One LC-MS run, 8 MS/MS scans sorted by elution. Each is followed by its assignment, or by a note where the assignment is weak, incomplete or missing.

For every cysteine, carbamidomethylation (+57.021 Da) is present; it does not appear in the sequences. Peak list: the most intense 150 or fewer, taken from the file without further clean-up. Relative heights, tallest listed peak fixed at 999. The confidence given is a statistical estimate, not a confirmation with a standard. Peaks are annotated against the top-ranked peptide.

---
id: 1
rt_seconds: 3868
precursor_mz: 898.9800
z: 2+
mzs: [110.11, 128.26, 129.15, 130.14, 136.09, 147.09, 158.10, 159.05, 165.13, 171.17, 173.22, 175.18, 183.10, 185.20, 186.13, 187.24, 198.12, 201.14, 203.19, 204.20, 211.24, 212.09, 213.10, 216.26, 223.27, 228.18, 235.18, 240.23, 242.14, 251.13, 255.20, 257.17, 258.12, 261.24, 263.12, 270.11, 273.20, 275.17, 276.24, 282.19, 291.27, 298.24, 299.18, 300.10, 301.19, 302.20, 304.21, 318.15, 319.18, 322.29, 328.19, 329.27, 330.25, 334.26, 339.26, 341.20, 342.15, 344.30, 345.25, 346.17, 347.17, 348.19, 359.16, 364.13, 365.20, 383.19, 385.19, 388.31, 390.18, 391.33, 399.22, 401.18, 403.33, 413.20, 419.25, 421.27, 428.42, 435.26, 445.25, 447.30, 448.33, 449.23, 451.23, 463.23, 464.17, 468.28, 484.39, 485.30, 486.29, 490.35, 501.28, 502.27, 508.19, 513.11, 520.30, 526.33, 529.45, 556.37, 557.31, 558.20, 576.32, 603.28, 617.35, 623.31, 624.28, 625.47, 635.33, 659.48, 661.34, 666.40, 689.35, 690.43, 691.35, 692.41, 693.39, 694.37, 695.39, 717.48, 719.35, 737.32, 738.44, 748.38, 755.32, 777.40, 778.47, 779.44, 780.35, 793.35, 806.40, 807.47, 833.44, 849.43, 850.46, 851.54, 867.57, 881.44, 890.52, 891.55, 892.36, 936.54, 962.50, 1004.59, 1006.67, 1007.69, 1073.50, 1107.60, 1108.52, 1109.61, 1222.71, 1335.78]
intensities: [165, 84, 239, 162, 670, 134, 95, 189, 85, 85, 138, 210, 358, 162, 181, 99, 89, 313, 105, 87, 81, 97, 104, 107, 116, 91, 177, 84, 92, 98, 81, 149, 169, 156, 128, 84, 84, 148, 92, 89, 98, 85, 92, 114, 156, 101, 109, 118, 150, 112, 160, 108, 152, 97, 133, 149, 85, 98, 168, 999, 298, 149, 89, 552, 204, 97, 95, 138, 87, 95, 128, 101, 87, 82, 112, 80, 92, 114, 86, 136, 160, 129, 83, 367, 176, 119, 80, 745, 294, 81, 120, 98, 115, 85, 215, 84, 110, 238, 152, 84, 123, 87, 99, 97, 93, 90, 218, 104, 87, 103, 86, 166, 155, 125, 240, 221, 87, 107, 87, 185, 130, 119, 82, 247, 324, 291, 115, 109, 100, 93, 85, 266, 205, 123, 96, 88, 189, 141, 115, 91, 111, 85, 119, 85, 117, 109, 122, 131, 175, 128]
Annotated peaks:
m/z 147.09: y1 +K
m/z 275.17: y2 +Q
m/z 388.31: y3 +L
m/z 485.30: y4 +P
m/z 556.37: y5 +A
m/z 693.39: y6 +H
m/z 806.40: y7 +L
m/z 1107.60: y10 +TAE
m/z 201.14: b2 +(ac)-AS
m/z 364.13: b3 +Y
m/z 463.23: b4 +V
m/z 576.32: b5 +L
m/z 690.43: b6 +N
m/z 129.15: y1-H2O
m/z 257.17: y2-H2O
m/z 258.12: y2-NH3
m/z 183.10: b2-H2O
m/z 346.17: b3-H2O
m/z 445.25: b4-H2O
m/z 435.26: a4
m/z 468.28: y4-NH3 or y8^2
m/z 110.11: immonium H
m/z 136.09: immonium Y
m/z 486.29: y4 iso1
Best hit: (ac)-ASYVLNTAELHAPLQK
Probability correct: 90%
Other contenders: none close
Modifications: acetylation on the N-terminus; Chemical formula: C81H129N21O25; Matched intensity: 30%

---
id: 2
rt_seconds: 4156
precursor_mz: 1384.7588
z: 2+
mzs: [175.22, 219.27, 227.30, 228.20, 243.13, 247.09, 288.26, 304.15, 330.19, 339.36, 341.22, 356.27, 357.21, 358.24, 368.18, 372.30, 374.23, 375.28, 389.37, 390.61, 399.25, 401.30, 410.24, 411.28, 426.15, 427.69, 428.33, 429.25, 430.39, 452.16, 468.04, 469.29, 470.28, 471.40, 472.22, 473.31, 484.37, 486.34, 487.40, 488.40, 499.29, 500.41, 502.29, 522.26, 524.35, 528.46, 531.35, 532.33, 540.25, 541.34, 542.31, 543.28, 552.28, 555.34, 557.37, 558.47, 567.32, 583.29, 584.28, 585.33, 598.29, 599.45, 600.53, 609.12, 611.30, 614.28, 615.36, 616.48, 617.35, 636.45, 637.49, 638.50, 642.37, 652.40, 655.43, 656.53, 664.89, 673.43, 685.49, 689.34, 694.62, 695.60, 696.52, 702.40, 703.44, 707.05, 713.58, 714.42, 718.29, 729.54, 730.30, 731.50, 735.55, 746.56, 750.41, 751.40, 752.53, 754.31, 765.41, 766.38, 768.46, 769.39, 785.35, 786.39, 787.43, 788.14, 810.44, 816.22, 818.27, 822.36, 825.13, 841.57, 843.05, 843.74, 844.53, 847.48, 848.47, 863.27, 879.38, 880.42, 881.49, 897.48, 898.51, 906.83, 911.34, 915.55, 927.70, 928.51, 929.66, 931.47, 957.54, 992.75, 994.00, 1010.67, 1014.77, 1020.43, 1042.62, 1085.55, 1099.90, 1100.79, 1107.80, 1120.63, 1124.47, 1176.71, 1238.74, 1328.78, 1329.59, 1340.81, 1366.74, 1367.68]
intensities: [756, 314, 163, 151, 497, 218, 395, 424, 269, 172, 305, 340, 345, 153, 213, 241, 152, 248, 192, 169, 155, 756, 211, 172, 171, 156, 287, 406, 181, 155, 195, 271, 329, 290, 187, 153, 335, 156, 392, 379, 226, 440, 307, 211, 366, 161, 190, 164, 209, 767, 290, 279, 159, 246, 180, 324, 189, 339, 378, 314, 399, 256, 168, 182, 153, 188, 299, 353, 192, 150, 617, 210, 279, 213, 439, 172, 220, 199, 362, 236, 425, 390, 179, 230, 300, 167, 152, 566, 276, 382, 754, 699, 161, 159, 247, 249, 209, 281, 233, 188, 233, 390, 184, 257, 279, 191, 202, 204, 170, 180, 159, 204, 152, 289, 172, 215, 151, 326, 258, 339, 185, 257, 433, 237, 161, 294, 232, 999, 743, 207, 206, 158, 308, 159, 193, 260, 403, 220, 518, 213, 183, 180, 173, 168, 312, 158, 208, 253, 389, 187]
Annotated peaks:
m/z 175.22: y1 +R
m/z 288.26: y2 +L
m/z 401.30: y3 +I
m/z 500.41: y4 +V
m/z 637.49: y5 +H
m/z 694.62: y6 +G
m/z 928.51: y8 +PH
m/z 1042.62: y9 +N
m/z 1099.90: y10 +G
m/z 1328.78: y12 +TQ
m/z 247.09: b2 +FV
m/z 304.15: b3 +G
m/z 531.35: b5 +IN
m/z 730.30: b7 +QA
m/z 787.43: b8 +G
m/z 915.55: b9 +Q
m/z 1014.77: b10 +V
m/z 1085.55: b11 +A
m/z 399.25: b4-H2O
m/z 642.37: b6-NH3
m/z 769.39: b8-H2O
m/z 897.48: b9-H2O
m/z 898.51: b9-NH3
m/z 219.27: a2
m/z 389.37: a4
m/z 702.40: a7
m/z 638.50: y5 iso1
m/z 929.66: y8 iso1
m/z 1100.79: y10 iso1
Best hit: FVGINQAGQVALLQTQGNPHGHVILR at M+1
Probability correct: 95%
Other contenders: none close
Modifications: none; Chemical formula: C123H199N39O34; Matched intensity: 28%

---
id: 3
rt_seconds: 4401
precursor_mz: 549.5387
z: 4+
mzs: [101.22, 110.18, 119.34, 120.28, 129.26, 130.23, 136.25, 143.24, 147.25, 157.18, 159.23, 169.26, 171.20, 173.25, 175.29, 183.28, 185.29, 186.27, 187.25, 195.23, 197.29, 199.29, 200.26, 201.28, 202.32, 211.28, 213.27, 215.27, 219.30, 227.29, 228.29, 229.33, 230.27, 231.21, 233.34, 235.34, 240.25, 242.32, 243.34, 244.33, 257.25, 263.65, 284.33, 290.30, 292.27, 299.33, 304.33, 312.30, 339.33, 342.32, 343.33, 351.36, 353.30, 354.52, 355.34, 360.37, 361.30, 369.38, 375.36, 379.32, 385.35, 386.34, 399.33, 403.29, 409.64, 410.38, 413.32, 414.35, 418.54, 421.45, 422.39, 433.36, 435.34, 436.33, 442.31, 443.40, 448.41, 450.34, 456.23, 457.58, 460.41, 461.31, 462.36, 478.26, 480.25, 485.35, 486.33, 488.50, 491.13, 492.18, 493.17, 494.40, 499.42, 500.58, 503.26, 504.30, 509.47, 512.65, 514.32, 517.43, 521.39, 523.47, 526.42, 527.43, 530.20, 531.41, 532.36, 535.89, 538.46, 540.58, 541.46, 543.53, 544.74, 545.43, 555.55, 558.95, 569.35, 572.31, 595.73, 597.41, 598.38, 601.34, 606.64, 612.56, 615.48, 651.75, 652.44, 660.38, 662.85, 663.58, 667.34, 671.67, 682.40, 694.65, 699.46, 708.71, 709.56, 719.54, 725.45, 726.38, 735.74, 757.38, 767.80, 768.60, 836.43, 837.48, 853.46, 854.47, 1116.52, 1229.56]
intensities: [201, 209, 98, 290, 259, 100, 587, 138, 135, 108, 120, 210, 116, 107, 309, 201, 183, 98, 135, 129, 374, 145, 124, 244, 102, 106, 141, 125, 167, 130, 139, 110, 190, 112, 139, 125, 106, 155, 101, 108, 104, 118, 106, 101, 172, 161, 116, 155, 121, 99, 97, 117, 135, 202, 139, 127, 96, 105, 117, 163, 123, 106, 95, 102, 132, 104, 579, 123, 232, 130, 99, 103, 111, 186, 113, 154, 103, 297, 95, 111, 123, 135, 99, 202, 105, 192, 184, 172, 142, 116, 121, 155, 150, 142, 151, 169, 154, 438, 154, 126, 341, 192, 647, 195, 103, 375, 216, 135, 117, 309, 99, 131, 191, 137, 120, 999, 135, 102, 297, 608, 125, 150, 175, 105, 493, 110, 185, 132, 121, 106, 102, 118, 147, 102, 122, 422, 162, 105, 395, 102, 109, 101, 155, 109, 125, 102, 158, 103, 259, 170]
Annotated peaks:
m/z 175.29: y1 +R
m/z 312.30: y2 +H
m/z 413.32: y3 +T
m/z 526.42: y4 +L
m/z 597.41: y5 +A
m/z 725.45: y6 +Q
m/z 853.46: y7 +Q
m/z 540.58: y9^2 +LL
m/z 197.29: b2 +(+26)-LG
m/z 360.37: b3 +Y
m/z 461.31: b4 +T
m/z 1116.52: b9
m/z 558.95: b9^2
m/z 615.48: b10^2 +L
m/z 531.41: y9-H2O^2
m/z 169.26: a2
m/z 110.18: immonium H
m/z 136.25: immonium Y
m/z 414.35: y3 iso1
m/z 527.43: y4 iso1
m/z 598.38: y5 iso1
m/z 726.38: y6 iso1
m/z 854.47: y7 iso1
Best hit: (+26)-LGYTFNHQELLQQALTHR
Probability correct: 85%
Other contenders: none close
Modifications: an acetaldehyde adduct on the N-terminus; Matched intensity: 29%

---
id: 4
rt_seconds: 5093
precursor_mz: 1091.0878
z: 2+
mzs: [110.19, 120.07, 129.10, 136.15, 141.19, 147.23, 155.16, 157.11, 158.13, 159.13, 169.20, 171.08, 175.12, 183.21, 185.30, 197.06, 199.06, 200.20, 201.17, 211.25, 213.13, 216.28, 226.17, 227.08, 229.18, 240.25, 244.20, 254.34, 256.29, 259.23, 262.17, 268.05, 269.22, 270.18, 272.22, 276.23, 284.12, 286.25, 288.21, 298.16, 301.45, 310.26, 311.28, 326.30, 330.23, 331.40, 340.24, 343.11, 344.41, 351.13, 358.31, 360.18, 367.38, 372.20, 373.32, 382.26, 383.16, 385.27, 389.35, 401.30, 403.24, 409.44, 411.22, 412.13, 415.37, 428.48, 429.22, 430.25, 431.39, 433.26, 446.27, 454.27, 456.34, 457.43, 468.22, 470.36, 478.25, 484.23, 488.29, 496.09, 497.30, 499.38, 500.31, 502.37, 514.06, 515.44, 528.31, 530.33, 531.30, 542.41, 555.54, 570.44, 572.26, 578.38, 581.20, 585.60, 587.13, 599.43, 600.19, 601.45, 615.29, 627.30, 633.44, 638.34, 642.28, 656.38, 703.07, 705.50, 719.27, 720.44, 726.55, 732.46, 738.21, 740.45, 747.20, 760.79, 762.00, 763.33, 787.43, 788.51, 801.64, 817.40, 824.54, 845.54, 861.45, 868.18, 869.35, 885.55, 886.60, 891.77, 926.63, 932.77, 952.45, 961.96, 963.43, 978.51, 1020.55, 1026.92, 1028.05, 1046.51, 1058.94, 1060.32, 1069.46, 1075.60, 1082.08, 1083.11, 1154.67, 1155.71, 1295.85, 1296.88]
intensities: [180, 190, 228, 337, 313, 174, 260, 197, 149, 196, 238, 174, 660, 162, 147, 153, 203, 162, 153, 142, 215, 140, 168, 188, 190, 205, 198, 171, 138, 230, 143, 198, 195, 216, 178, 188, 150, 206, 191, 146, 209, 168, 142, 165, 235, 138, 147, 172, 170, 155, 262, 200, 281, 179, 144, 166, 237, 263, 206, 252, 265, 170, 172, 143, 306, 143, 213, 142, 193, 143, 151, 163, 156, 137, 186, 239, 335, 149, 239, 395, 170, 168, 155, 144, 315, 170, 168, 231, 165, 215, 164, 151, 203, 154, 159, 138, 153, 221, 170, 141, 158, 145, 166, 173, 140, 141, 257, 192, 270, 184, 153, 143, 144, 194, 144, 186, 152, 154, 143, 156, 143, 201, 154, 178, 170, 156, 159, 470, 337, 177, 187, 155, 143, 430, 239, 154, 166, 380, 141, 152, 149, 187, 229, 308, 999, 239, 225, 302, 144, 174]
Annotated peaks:
m/z 175.12: y1 +R
m/z 360.18: y4 +AGG
m/z 431.39: y5 +A
m/z 530.33: y6 +V
m/z 885.55: y9 +IIE
m/z 1154.67: y12 +PGD
m/z 961.96: y19^2
m/z 259.23: b2 +EE
m/z 358.31: b3 +V
m/z 429.22: b4 +A
m/z 542.41: b5 +I
m/z 656.38: b6 +N
m/z 1295.85: b12
m/z 340.24: b3-H2O
m/z 411.22: b4-H2O
m/z 638.34: b6-H2O
m/z 740.45: b7-NH3
m/z 330.23: a3
m/z 401.30: a4
m/z 1082.08: precursor-H2O^2
m/z 886.60: y9 iso1
Best hit: EEVAINTLRPGDIIEVAAGGR at M+1
Probability correct: 99%
Other contenders: none close
Modifications: none; Chemical formula: C93H158N28O32; Matched intensity: 20%

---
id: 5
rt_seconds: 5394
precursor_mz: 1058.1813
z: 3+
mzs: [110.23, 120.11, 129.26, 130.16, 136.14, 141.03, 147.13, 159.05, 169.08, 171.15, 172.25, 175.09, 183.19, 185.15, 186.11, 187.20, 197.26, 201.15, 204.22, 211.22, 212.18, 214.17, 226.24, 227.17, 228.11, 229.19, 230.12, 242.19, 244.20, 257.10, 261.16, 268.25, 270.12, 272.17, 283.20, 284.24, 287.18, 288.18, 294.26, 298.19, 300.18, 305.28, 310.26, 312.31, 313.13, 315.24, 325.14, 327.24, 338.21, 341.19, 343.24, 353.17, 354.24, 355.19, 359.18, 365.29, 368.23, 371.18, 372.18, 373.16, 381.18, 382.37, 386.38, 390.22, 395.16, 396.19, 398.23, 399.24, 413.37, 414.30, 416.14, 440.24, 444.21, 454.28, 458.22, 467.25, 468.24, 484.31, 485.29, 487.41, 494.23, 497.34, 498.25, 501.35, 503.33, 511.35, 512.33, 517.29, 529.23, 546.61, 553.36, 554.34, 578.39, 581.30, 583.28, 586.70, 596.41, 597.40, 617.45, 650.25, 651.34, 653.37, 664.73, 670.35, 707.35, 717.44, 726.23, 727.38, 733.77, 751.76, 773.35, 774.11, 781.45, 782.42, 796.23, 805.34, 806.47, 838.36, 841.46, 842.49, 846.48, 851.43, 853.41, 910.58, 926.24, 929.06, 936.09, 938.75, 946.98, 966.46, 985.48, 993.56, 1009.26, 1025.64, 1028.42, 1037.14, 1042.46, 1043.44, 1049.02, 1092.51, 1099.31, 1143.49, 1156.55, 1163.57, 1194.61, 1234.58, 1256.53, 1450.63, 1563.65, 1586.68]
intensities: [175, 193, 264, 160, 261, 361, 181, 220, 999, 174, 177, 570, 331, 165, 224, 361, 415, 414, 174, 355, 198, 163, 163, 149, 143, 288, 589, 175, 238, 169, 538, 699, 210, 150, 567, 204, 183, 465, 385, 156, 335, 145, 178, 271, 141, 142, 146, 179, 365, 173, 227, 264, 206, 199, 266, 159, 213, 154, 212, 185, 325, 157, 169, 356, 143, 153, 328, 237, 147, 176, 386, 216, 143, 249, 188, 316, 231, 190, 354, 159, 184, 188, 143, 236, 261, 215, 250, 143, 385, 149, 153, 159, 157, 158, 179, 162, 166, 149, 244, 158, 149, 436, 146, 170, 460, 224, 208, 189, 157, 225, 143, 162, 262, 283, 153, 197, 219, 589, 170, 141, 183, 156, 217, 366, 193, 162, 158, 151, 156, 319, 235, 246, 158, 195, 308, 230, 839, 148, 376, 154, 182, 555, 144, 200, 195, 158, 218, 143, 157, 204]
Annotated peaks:
m/z 175.09: y1 +R
m/z 288.18: y2 +L
m/z 359.18: y3 +A
m/z 487.41: y4 +Q
m/z 650.25: y5 +M(diox)
m/z 781.45: y6 +M
m/z 910.58: y7 +E
m/z 529.23: y8^2 +M(ox)
m/z 1156.55: y9 +V
m/z 926.24: y16^2
m/z 229.19: b2 +DL
m/z 300.18: b3 +A
m/z 414.30: b4 +N
m/z 485.29: b5 +A
m/z 1194.61: b12
m/z 1450.63: b15 +GAQ
m/z 1563.65: b16 +L
m/z 782.42: b16^2
m/z 1009.26: b21^2
m/z 211.22: b2-H2O
m/z 396.19: b4-H2O
m/z 467.25: b5-H2O
m/z 581.30: b6-NH3
m/z 1234.58: b13-NH3
m/z 201.15: a2
m/z 272.17: a3
m/z 110.23: immonium H
Best hit: DLANALDTSHGVGAQLPLTAAVM(ox)EMM(diox)QALR
Probability correct: 45%
Other contenders: DLANALDTSHGVGAQLPLTAAVM(ox)EM(diox)MQALR (confidence 40%)
The doubt is over which residue is modified.

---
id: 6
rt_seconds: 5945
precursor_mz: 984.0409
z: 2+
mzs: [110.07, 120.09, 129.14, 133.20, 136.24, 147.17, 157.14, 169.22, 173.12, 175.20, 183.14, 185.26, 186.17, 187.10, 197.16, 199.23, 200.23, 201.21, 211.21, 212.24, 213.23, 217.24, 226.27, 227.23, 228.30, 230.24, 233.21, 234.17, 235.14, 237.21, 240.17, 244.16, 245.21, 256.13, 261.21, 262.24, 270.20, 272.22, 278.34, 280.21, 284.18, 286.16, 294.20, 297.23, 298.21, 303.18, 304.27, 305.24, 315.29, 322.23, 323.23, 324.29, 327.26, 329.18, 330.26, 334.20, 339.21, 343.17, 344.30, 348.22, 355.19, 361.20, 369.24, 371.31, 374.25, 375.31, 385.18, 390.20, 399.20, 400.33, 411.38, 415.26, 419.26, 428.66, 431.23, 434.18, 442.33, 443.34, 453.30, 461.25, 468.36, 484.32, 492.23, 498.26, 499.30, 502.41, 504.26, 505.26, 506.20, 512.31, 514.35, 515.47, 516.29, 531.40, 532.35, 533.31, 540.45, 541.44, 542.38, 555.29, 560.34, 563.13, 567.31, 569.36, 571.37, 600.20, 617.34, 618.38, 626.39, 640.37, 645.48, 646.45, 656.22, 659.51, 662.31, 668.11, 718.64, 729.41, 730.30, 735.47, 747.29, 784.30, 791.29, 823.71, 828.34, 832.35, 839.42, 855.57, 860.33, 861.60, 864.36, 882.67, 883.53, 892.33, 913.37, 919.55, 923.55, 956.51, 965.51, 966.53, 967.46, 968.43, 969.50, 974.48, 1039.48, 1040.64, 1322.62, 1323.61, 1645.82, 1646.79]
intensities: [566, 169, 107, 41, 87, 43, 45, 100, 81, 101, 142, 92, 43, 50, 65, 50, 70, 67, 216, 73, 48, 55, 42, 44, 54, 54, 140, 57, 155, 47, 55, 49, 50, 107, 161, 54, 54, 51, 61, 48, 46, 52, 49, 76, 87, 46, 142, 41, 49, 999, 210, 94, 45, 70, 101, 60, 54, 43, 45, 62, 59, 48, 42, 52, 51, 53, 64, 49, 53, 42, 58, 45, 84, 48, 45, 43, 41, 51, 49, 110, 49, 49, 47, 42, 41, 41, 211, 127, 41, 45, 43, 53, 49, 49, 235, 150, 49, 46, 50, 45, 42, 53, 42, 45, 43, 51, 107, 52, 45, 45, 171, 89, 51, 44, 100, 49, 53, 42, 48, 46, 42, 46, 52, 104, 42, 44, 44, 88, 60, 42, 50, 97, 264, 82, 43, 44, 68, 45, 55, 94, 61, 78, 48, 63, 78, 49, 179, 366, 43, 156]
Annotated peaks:
m/z 175.20: y1 +R
m/z 303.18: y2 +Q
m/z 735.47: y5 +TIW(diox)
m/z 864.36: y6 +E
m/z 965.51: y7 +T
m/z 1322.62: y10 +PFI
m/z 662.31: y10^2
m/z 823.71: y13^2 +PII
m/z 892.33: y14^2 +H
m/z 185.26: b2 +LA
m/z 322.23: b3 +H
m/z 419.26: b4 +P
m/z 532.35: b5 +I
m/z 645.48: b6 +I
m/z 286.16: y2-NH3
m/z 304.27: b3-H2O
m/z 514.35: b5-H2O
m/z 1646.79: b14-H2O
m/z 294.20: a3
m/z 504.26: a5 or y3-NH3
m/z 617.34: a6 or y4-NH3
m/z 110.07: immonium H
m/z 120.09: immonium F
m/z 646.45: b6 iso1
Best hit: LAHPIIPFITETIW(diox)QR
Probability correct: 90%
Other contenders: none close
Modifications: dioxidation on W14; Chemical formula: C93H143N23O24; Matched intensity: 32%

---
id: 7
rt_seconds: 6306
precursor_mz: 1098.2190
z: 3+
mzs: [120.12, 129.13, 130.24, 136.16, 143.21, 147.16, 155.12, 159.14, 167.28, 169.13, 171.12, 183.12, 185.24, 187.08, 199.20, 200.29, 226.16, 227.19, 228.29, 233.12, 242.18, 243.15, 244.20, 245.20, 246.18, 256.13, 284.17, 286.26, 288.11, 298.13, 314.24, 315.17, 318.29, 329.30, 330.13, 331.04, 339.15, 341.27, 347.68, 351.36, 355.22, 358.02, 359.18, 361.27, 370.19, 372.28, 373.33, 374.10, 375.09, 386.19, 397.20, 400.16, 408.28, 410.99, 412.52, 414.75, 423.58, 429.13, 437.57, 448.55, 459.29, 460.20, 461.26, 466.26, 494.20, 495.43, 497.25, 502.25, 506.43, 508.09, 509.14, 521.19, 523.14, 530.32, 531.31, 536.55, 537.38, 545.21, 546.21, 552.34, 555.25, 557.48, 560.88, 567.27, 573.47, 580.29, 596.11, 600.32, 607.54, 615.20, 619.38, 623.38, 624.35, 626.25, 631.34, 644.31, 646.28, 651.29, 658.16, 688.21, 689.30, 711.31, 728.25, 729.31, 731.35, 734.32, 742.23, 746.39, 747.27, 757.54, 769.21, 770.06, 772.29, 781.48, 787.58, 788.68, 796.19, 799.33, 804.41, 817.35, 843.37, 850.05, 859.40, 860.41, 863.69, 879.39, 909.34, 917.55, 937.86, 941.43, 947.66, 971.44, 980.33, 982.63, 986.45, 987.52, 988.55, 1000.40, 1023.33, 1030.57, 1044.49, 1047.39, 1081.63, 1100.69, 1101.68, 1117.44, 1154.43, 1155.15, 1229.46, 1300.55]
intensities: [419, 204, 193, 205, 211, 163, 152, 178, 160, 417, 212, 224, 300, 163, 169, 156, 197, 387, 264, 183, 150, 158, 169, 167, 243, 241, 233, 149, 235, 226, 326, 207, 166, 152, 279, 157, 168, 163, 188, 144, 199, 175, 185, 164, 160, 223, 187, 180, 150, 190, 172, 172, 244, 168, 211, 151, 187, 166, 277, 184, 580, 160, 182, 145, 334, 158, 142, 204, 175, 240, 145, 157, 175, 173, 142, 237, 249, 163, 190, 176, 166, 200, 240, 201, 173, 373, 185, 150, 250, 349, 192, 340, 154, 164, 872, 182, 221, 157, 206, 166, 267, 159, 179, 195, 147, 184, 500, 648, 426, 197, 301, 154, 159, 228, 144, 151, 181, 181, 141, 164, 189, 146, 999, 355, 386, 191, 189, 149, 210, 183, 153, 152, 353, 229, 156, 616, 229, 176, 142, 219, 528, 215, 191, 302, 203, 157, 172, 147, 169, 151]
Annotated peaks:
m/z 246.18: y2 +AR
m/z 459.29: y4 +VN
m/z 631.34: y6 +GD
m/z 746.39: y7 +D
m/z 859.40: y8 +L
m/z 987.52: y9 +Q
m/z 494.20: y9^2
m/z 1100.69: y10 +L
m/z 171.12: b2 +AV
m/z 879.39: b8
m/z 980.33: b9 +T
m/z 729.31: y7-NH3
m/z 120.12: immonium F
m/z 136.16: immonium Y
m/z 460.20: y4 iso1
m/z 860.41: y8 iso1
m/z 988.55: y9 iso1
m/z 1101.68: y10 iso1
Best hit: AVGPYFDETPLKDSLGSTLAELQLDGDVNAR at M+1
Probability correct: 90%
Other contenders: none close
Modifications: none; Chemical formula: C144H227N37O51; Matched intensity: 21%

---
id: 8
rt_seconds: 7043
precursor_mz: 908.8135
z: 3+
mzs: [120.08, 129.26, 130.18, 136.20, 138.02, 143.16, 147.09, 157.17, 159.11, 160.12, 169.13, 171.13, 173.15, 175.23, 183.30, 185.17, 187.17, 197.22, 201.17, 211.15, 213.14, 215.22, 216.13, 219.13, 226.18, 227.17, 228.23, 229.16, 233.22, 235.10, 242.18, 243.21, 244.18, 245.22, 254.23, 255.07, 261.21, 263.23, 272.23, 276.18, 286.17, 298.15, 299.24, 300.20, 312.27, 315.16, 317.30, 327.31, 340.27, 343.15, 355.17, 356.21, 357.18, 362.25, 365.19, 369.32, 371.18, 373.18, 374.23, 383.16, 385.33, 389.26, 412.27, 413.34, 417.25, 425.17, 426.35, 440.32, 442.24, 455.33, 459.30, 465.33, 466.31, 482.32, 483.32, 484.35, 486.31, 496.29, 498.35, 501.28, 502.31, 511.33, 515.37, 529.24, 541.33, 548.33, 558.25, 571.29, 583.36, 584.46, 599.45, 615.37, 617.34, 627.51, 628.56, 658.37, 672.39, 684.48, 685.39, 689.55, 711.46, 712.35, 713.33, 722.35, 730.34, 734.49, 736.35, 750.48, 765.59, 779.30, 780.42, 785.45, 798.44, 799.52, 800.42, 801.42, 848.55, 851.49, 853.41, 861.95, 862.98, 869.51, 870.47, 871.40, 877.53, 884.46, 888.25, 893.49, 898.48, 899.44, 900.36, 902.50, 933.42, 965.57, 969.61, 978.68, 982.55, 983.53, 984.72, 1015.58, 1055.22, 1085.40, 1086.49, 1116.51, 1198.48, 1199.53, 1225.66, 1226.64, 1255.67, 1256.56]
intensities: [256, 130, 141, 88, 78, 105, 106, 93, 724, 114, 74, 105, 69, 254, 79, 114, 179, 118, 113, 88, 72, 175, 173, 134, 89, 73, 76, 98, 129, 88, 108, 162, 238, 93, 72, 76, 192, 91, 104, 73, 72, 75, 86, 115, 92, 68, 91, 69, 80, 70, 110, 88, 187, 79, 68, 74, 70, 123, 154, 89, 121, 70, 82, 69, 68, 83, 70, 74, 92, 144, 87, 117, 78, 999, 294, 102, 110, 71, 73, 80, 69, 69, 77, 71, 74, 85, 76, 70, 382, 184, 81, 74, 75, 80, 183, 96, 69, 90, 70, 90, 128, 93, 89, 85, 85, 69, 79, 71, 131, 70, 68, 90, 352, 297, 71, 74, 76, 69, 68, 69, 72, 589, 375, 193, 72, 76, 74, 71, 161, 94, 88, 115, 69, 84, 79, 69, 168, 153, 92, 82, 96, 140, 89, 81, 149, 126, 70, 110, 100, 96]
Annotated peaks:
m/z 175.23: y1 +R
m/z 385.33: y3 +PL
m/z 482.32: y4 +P
m/z 583.36: y5 +T
m/z 711.46: y6 +Q
m/z 798.44: y7 +S
m/z 869.51: y8 +A
m/z 982.55: y9 +L
m/z 1225.66: y11 +GW
m/z 734.49: y13^2 +LE
m/z 373.18: b4
m/z 486.31: b5 +I
m/z 736.35: b7 +LH
m/z 1255.67: b12
m/z 628.56: b12^2
m/z 465.33: y4-NH3
m/z 851.49: y8-H2O
m/z 965.57: y9-NH3
m/z 298.15: b3-H2O
m/z 355.17: b4-H2O
m/z 136.20: immonium Y
m/z 159.11: immonium W
m/z 483.32: y4 iso1
m/z 584.46: y5 iso1
m/z 870.47: y8 iso1
m/z 1256.56: b12 iso1
Best hit: DVTGILHYDALGLEGWLASQTPPLR at M+2
Probability correct: 99%
Other contenders: none close
Modifications: none; Chemical formula: C124H192N32O37; Matched intensity: 33%

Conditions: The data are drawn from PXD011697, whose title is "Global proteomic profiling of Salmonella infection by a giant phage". Recorded for this sample: organism: Salmonella enterica serovar Typhimurium; material: cells; medium: M9CA medium with glucose. The protease used was trypsin. Measured on Orbitrap Fusion Lumos. Fragment tolerance: 0.5 m/z.